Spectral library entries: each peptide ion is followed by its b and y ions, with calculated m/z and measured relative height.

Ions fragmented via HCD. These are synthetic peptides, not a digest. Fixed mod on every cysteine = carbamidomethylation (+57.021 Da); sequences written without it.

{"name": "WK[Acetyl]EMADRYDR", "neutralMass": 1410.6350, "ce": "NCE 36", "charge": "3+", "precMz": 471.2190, "x": [175.119,290.146,305.159,357.192,362.672,398.191,453.209,463.711,528.232,609.310,613.285], "height": [679,60,430,20,30,110,160,410,599,20,999], "annotation": ["y1","y2","y4 2+","b2","y5 2+","y6 2+","y3","y7 2+","y8 2+","y4","y9 2+"]}

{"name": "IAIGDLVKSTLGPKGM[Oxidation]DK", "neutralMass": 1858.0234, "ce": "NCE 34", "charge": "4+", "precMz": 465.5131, "x": [147.113,185.128,262.140,346.176,374.687,393.213,409.175,426.236,431.229,463.931,466.197,470.261,481.752,502.273,521.280,525.268,558.975,571.647,582.654,589.316,594.292,638.850,691.344,695.392,748.366,752.906,781.416,837.958,861.450,962.498,1049.530,1177.625,1276.693], "height": [160,809,80,140,150,20,20,50,30,150,190,40,30,150,849,310,799,20,420,689,40,390,130,180,290,140,999,30,80,60,230,80,10], "annotation": ["y1","b2","y2","y6 2+","y7 2+","y11 3+","y3","y12 3+","y8 2+","y13 3+","y4","b5","y9 2+","y14 3+","y15 3+","y10 2+","y16 3+","b17 3+","y17 3+","y11 2+","y5","y12 2+","y6","y13 2+","y7","y14 2+","y15 2+","y16 2+","y8","y9","y10","y11","y12"]}

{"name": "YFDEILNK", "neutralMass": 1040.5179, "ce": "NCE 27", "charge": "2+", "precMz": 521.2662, "x": [261.156,311.139,374.240,426.166,439.735,487.324,555.209,616.366,668.293,731.393,878.462], "height": [140,220,519,100,40,110,40,150,30,999,490], "annotation": ["y2","b2","y3","b3","y7 2+","y4","b4","y5","b5","y6","y7"]}

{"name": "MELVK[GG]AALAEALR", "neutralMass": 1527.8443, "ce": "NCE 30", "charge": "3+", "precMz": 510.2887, "x": [175.119,261.090,280.164,288.203,336.706,359.240,374.174,393.713,429.231,473.243,488.283,528.812,559.320,578.346,634.888,672.404,699.409,715.381,743.441,786.418,814.478,857.455,970.539,1056.616], "height": [80,529,30,50,30,200,250,30,30,60,490,290,999,200,80,500,40,40,320,40,340,110,20,90], "annotation": ["y1","b2","y5 2+","y2","y6 2+","y3","b3","b6 2+","b7 2+","b4","y4","y9 2+","y5","y10 2+","y11 2+","y6","y12 2+","b5","y7","b6","y8","b7","b8","y9"]}

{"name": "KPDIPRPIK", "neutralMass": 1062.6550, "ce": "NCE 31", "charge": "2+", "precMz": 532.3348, "x": [147.113,226.155,341.182,357.250,362.247,454.266,459.282,468.287,513.351,610.404,707.420,723.488,838.515,917.557,935.567], "height": [50,190,110,40,30,100,100,739,10,509,20,350,360,40,999], "annotation": ["y1","b2","b3","y3","y6 2+","b4","b8 2+","y8 2+","y4","y5","b6","y6","y7","b8","y8"]}

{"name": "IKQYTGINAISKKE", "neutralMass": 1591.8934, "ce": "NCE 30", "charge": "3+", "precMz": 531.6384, "x": [148.060,242.186,246.145,276.155,302.687,317.682,338.205,346.192,370.245,395.227,402.734,404.250,451.769,459.756,480.280,491.282,495.274,530.803,533.308,595.332,604.366,612.335,634.356,675.404,676.364,691.377,723.427,740.412,789.446,804.461,902.531,918.504,959.552,989.541,1060.600,1223.663], "height": [267,523,35,453,174,12,186,35,290,500,46,174,70,221,163,999,174,267,58,12,616,488,58,441,859,441,46,337,511,186,23,70,81,116,116,23], "annotation": ["y1","b2","y4 2+","y2","y5 2+","b5 2+","y6 2+","b6 2+","b3","y7 2+","b7 2+","y3","y8 2+","b8 2+","y9 2+","y4","b9 2+","y10 2+","b4","b11 2+","y5","y11 2+","b5","y6","y12 2+","b6","b13 2+","y13 2+","y7","b7","y8","b8","y9","b9","y10","y11"]}

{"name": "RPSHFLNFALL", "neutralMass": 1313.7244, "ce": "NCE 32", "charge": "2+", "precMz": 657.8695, "x": [132.102,245.186,254.161,313.164,369.706,426.727,478.252,500.262,535.780,592.322,625.320,738.405,852.448,999.516,1070.553,1183.637], "height": [40,140,30,90,110,999,130,899,480,30,90,120,190,70,290,20], "annotation": ["y1","y2","b2","b5 2+","b6 2+","b7 2+","b4","b8 2+","b9 2+","b10 2+","b5","b6","b7","b8","b9","b10"]}